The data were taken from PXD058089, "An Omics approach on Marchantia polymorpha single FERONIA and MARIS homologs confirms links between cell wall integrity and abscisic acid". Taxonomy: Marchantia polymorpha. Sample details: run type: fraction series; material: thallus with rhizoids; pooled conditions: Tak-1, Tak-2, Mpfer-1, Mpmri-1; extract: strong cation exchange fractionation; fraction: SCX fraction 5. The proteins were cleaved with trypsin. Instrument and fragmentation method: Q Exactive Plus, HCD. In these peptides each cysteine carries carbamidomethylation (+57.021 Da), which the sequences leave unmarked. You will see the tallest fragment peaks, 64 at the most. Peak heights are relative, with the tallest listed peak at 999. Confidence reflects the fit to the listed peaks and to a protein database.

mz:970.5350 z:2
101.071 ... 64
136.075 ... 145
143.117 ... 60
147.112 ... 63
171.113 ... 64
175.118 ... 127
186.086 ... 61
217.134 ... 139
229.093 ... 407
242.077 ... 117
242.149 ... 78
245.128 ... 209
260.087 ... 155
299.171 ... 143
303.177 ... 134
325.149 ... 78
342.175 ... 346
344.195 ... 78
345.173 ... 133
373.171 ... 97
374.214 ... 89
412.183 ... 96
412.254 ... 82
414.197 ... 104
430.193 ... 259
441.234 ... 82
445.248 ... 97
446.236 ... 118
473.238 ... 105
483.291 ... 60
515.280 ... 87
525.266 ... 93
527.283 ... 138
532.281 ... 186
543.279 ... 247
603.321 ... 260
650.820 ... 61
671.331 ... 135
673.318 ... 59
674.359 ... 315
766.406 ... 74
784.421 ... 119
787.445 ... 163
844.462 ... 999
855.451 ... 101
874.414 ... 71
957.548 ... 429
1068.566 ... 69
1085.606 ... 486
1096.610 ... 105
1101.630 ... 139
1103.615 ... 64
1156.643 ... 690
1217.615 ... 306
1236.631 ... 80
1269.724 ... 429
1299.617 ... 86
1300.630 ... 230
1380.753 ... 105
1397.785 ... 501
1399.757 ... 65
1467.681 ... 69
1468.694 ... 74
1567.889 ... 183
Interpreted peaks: 175.118 = y_1, 303.177 = y_3, 374.214 = y_4, 445.248 = y_5, 532.281 = y_6, 603.321 = y_7, 674.359 = y_8, 787.445 = y_9, 844.462 = y_10, 957.548 = y_11, 1085.606 = y_12, 1156.643 = y_13, 1269.724 = y_14, 1397.785 = y_15, 1567.889 = y_17, 260.087 = b_3, 373.171 = b_4, 430.193 = b_5, 543.279 = b_6, 671.331 = b_7, 784.421 = b_8, 855.451 = b_9, 1380.753 = y_15-NH3, 242.077 = b_3-H2O, 412.183 = b_5-H2O, 525.266 = b_6-H2O, 766.406 = b_8-H2O, 515.280 = a_6, 143.117 = internal GI-CO, 171.113 = internal GI, 242.149 = internal IQ, 299.171 = internal GIQ, 412.254 = internal IGIQ, 101.071 = imm. Q
Leading candidate: DSGIGIQLAQLGLAASAAGAR (very high)
Calculated mass: 1939.0487 Da | Precursor mass error: +3.5 ppm | Share of listed intensity explained: 66% | Bonds covered: 17 of 20 | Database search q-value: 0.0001 | From protein: Survival protein SurE-like phosphatase/nucleotidase domain-containing protein (AXG93_2931s1500, A0A176VVX2) | Protein positions: 286-306 | Species: Marchantia polymorpha | Measured neutral mass: 1939.055 Da